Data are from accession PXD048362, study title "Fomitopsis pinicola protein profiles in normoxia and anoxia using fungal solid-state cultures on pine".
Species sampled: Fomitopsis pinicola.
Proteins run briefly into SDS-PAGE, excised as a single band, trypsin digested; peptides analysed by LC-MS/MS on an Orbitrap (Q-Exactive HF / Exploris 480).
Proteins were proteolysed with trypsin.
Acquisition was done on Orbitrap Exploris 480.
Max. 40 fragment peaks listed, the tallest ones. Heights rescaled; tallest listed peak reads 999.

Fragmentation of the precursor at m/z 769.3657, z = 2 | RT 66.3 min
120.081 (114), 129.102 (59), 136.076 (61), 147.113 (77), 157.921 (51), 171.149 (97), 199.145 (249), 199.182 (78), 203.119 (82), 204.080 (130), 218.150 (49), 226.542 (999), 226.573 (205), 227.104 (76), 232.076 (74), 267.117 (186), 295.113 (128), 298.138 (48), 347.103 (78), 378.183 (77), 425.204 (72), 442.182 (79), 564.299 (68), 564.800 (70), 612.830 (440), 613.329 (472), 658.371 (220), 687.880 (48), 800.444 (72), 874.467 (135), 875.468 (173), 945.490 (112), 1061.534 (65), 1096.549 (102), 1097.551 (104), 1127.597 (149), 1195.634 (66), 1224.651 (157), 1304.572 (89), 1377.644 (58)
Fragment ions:
| m/z | ion |
|---|---|
| 147.113 | y1 |
| 1096.549 | y10 |
| 295.113 | b2 |
| 442.182 | b3 |
| 129.102 | y1-H2O |
| 378.183 | b3-CH4SO |
| 267.117 | a2 |
| 120.081 | immonium F |
| 136.076 | immonium Y |
| 1097.551 | y10 M+1 |
Match: M[Oxidation]FFSTSYPAELTK - probable, 90%
Molecular formula: C71H104N14O22S; Bonds covered: 3 of 12; Measured neutral mass: 1536.717 Da